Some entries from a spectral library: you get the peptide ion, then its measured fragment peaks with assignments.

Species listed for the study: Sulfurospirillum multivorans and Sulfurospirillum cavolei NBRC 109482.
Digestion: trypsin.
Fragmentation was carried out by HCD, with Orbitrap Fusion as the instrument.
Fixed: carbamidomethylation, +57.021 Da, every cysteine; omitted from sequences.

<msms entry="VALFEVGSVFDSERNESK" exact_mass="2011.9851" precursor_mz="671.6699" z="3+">
<mz_values>120.081 129.102 130.086 136.076 143.118 147.113 157.134 171.113 173.453 183.113 185.129 201.123 211.108 216.134 226.119 229.118 233.165 234.145 239.176 244.129 249.124 261.160 277.118 284.197 325.187 332.197 337.151 355.161 376.187 390.203 403.271 447.224 454.230 461.240 502.231 556.255 560.309 605.790 633.332 649.306 668.812 677.816 718.345 727.351 762.376 782.867 791.872 830.457 831.459 849.408 856.401 865.407 874.440 921.949 957.467 964.435 1093.492 1094.482 1111.503 1121.488 1210.573 1297.605 1354.625 1453.694</mz_values>
<intensity_values>21 16 5 6 55 13 10 100 5 4 8 14 4 6 11 6 43 32 17 8 17 28 45 34 4 7 5 7 12 19 6 5 5 10 4 12 6 9 10 14 6 79 5 81 4 25 72 4 4 31 5 78 5 34 15 25 5 5 47 5 11 7 27 7</intensity_values>
<annotation>"F immonium" "y1-H2O" "y1-NH3" "" "a2" "y1" "internal-AL-CO" "b2" "" "" "internal-AL" "internal-EV-CO" "internal-EV-H2O" "y2-H2O" "internal-VGS-H2O" "internal-EV" "internal-LF-CO" "y2" "" "internal-VGS" "internal-FE-CO" "internal-LF" "internal-FE" "b3" "" "internal-ALF" "" "" "internal-FEV" "internal-LFE" "" "" "" "internal-ALFE" "" "y9^2" "b5" "y10^2" "y5" "y11^2" "y12-H2O^2" "y12^2" "y13-H2O^2" "y13^2" "y6" "y14-H2O^2" "y14^2" "" "" "y7" "y15-H2O^2" "y15^2" "" "y16^2" "y17^2" "y8" "y9-H2O" "y9-NH3" "y9" "" "y10" "y11" "y12" "y13"</annotation>
</msms>
Match confidence: confident

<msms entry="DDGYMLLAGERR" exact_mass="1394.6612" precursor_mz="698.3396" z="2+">
<mz_values>110.071 120.081 129.102 130.086 136.076 147.113 173.128 173.451 175.119 193.097 197.128 201.123 204.134 221.092 231.061 244.165 288.083 313.210 331.220 333.188 336.119 348.155 351.204 352.132 405.140 407.192 407.748 423.151 451.146 465.217 473.269 492.282 498.271 500.258 506.188 517.285 520.277 554.800 571.295 574.306 582.188 583.312 588.322 615.347 640.825 658.825 684.380 689.332 689.829 695.272 701.406 797.464 814.490 874.446 875.449 913.341 928.504 945.535 988.533 1102.558 1103.560 1221.558 1239.569 1266.623</mz_values>
<intensity_values>4 5 20 3 15 6 2 10 22 3 2 3 2 2 4 3 13 3 17 4 4 3 5 3 2 4 4 8 12 2 4 5 3 7 2 4 4 3 15 2 6 100 8 2 47 3 15 9 9 5 7 11 5 23 29 3 9 4 4 3 7 5 5 5</intensity_values>
<annotation>"" "" "" "" "Y immonium" "" "" "" "y1" "internal-GY-CO" "" "" "" "internal-GY" "b2" "" "b3" "y2-H2O" "y2" "" "internal-DGY" "" "y6^2" "internal-GYM" "" "" "y7^2" "a4" "b4" "internal-GYML" "y8^2" "" "" "y4-NH3" "" "y4" "" "y9^2" "y5-NH3" "y10-H2O^2" "b5" "y10^2" "y5" "" "y11^2" "" "y6-NH3" "p-H2O^2" "p-NH3^2" "b6" "y6" "y7-NH3" "y7" "" "" "" "y8-NH3" "y8" "" "" "" "b11" "" ""</annotation>
</msms>
Match confidence: confident